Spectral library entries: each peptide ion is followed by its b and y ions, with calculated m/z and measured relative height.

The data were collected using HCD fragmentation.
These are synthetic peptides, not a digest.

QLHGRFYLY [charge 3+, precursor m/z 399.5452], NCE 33
182.081   100 = y1 / 242.150   3 = b2 / 295.165   3 = y2 / 296.669   5 = b5(2+) / 370.204   9 = b6(2+)
379.209   7 = b3 / 451.735   10 = b7(2+) / 592.331   7 = b5 / 739.400   16 = b6 / 818.420   4 = y6
902.463   16 = b7

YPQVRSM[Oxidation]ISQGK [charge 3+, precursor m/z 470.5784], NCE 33
147.113   24 = y1 / 204.134   39 = y2 / 210.116   1 = y4(2+) / 261.123   10 = b2 / 332.193   6 = y3
383.692   3 = y7(2+) / 419.225   22 = y4 / 439.713   2 = b7(2+) / 461.742   11 = y8(2+) / 488.250   2 = b4
496.255   1 = b8(2+) / 511.277   53 = y9(2+) / 532.309   8 = y5 / 539.771   5 = b9(2+) / 575.306   100 = y10(2+)
603.800   25 = b10(2+) / 623.832   89 = y11(2+) / 679.344   1 = y6 / 731.383   4 = b6 / 766.376   3 = y7
922.477   2 = y8 / 1021.546   3 = y9

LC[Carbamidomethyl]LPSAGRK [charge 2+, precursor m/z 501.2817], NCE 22
147.113   3 = y1 / 274.122   53 = b2 / 308.182   3 = y6(2+) / 360.235   1 = y3 / 364.724   13 = y7(2+)
387.206   31 = b3 / 428.229   1 = b8(2+) / 431.272   1 = y4 / 444.740   15 = y8(2+) / 484.259   1 = b4
518.305   4 = y5 / 615.357   100 = y6 / 728.441   38 = y7 / 855.451   2 = b8 / 888.472   2 = y8

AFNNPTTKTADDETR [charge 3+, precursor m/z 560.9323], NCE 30
175.119   15 = y1 / 219.113   23 = b2 / 276.167   20 = y2 / 405.209   13 = y3 / 447.199   12 = b4
468.225   4 = y8(2+) / 518.749   12 = y9(2+) / 520.236   23 = y4 / 569.273   13 = y10(2+) / 617.799   100 = y11(2+)
635.263   39 = y5 / 674.821   27 = y12(2+) / 706.300   25 = y6 / 731.842   81 = y13(2+) / 805.376   13 = y14(2+)
807.348   32 = y7 / 935.443   5 = y8 / 1036.491   6 = y9

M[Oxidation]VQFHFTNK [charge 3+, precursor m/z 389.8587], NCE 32
147.113   74 = y1 / 247.111   8 = b2 / 255.140   8 = y4(2+) / 261.156   78 = y2 / 323.669   62 = y5(2+)
330.152   2 = b5(2+) / 362.203   87 = y3 / 375.170   7 = b3 / 397.203   17 = y6(2+) / 403.686   2 = b6(2+)
461.233   4 = y7(2+) / 509.272   100 = y4 / 510.767   3 = y8(2+) / 522.238   51 = b4 / 646.331   35 = y5
793.399   13 = y6

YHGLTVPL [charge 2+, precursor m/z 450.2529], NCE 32
132.102   3 = y1 / 229.155   100 = y2 / 301.130   21 = b2 / 328.223   1 = y3 / 358.151   11 = b3
471.235   5 = b4 / 572.283   8 = b5 / 671.351   13 = b6

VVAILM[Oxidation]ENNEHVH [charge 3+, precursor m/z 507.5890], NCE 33
156.077   75 = y1 / 196.606   1 = y3(2+) / 199.144   100 = b2 / 255.145   19 = y2 / 261.127   19 = y4(2+)
270.181   30 = b3 / 318.148   1 = y5(2+) / 375.170   2 = y6(2+) / 383.265   4 = b4 / 392.204   22 = y3
439.691   4 = y7(2+) / 496.349   1 = b5 / 513.209   43 = y8(2+) / 521.247   10 = y4 / 569.751   61 = y9(2+)
626.293   8 = y10(2+) / 635.290   11 = y5 / 661.812   12 = y11(2+) / 711.346   2 = y12(2+) / 749.333   19 = y6
878.375   37 = y7 / 1025.411   24 = y8 / 1138.495   15 = y9 / 1251.579   1 = y10

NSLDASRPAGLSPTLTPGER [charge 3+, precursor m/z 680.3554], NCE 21
175.119   1 = y1 / 181.095   1 = y3(2+) / 202.082   29 = b2 / 229.622   2 = y4(2+) / 280.145   1 = y5(2+)
315.166   24 = b3 / 336.687   1 = y6(2+) / 372.685   1 = b7(2+) / 387.211   1 = y7(2+) / 430.193   11 = b4
435.738   100 = y8(2+) / 456.730   1 = b9(2+) / 458.236   18 = y4 / 479.254   28 = y9(2+) / 485.241   4 = b10(2+)
501.230   3 = b5 / 535.796   1 = y10(2+) / 541.783   12 = b11(2+) / 559.283   19 = y5 / 564.306   1 = y11(2+)
585.299   31 = b12(2+) / 588.262   1 = b6 / 633.826   2 = b13(2+) / 648.351   9 = y13(2+) / 672.367   10 = y6
684.349   5 = b14(2+) / 726.402   5 = y14(2+) / 740.891   3 = b15(2+) / 744.363   7 = b7 / 769.918   16 = y15(2+)
773.415   7 = y7 / 791.415   5 = b16(2+) / 805.436   22 = y16(2+) / 862.950   76 = y17(2+) / 870.468   39 = y8
912.453   2 = b9 / 919.492   42 = y18(2+) / 957.500   8 = y9 / 963.008   2 = y19(2+) / 969.475   3 = b10
1070.584   1 = y10 / 1082.559   10 = b11 / 1127.605   1 = y11 / 1169.591   22 = b12 / 1295.695   1 = y13

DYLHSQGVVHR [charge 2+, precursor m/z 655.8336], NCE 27
175.119   39 = y1 / 279.098   27 = b2 / 312.178   16 = y2 / 392.182   5 = b3 / 411.246   20 = y3
460.246   100 = y8(2+) / 516.789   54 = y9(2+) / 529.241   30 = b4 / 567.336   23 = y5 / 598.320   47 = y10(2+)
616.273   13 = b5 / 695.395   21 = y6 / 744.331   9 = b6 / 782.427   94 = y7 / 801.353   7 = b7
900.421   8 = b8 / 919.486   41 = y8 / 999.489   9 = b9 / 1136.548   9 = b10

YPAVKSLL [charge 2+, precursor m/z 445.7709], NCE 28
132.102   5 = y1 / 245.186   1 = y2 / 261.123   6 = b2 / 280.166   1 = b5(2+) / 315.713   1 = y6(2+)
323.682   1 = b6(2+) / 332.160   2 = b3 / 332.218   1 = y3 / 364.239   100 = y7(2+) / 380.224   2 = b7(2+)
431.229   1 = b4 / 460.313   7 = y4 / 559.381   8 = y5 / 630.419   18 = y6 / 646.356   1 = b6
727.471   14 = y7 / 759.440   1 = b7

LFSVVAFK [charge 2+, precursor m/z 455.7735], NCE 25
147.113   2 = y1 / 261.160   21 = b2 / 294.181   5 = y2 / 325.697   1 = y6(2+) / 348.192   2 = b3
365.218   6 = y3 / 399.231   2 = y7(2+) / 464.287   9 = y4 / 546.329   1 = b5 / 563.355   6 = y5
617.366   1 = b6 / 650.387   100 = y6 / 797.456   26 = y7

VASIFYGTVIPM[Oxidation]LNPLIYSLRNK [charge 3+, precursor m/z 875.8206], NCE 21
171.113   10 = b2 / 258.145   11 = b3 / 371.229   11 = b4 / 518.297   18 = b5 / 681.361   12 = b6
787.940   83 = y13(2+) / 844.482   57 = y14(2+) / 894.016   25 = y15(2+) / 938.498   9 = b9 / 944.540   23 = y16(2+)
973.051   100 = y17(2+) / 1051.582   11 = b10 / 1054.582   74 = y18(2+) / 1128.116   52 = y19(2+) / 1228.175   12 = y21(2+)